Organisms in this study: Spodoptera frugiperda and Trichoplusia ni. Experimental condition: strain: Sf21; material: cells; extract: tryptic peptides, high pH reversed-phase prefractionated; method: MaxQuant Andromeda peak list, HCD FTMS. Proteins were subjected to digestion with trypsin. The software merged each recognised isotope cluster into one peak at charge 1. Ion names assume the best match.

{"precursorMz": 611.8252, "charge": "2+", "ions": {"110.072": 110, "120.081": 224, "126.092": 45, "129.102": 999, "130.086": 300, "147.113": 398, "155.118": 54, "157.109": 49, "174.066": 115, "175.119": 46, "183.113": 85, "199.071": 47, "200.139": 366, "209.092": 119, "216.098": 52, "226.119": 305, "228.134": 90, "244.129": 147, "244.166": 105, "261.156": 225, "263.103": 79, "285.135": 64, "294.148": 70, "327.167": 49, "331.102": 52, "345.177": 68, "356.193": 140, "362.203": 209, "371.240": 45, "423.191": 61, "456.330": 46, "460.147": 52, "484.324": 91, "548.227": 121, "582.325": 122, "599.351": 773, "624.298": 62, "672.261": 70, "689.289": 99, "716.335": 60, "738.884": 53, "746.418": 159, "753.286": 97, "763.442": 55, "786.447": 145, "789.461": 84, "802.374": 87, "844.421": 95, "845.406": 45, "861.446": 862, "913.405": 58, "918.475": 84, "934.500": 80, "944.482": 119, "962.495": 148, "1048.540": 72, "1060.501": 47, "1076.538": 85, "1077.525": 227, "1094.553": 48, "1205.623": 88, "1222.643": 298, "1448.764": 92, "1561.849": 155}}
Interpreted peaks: 120.08 F immonium | 129.10 y1-18 | 130.09 y1-17 | 147.11 y1 | 216.10 int TN | 244.13 y2-17 | 261.16 y2 | 263.10 int DF | 345.18 y3-17 | 362.20 y3 | 371.24 b3 | 456.33 a4 | 484.32 b4 | 582.33 b5-17 | 599.35 b5 | 624.30 y5 | 746.42 b6 | 844.42 b7-17 | 861.45 b7 | 934.50 a8 | 944.48 b8-18 | 962.50 b8 | 1048.54 y9-18 | 1076.54 b9 | 1222.64 precursor
Ranking:
1. RLTLDFDTNK | near certain
Mass error: +0.4 ppm
Explained intensity: 61%
Backbone bonds with an ion: 7 of 9
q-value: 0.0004
Measured neutral mass: 1221.636 Da
Termini: one end was not made by the enzyme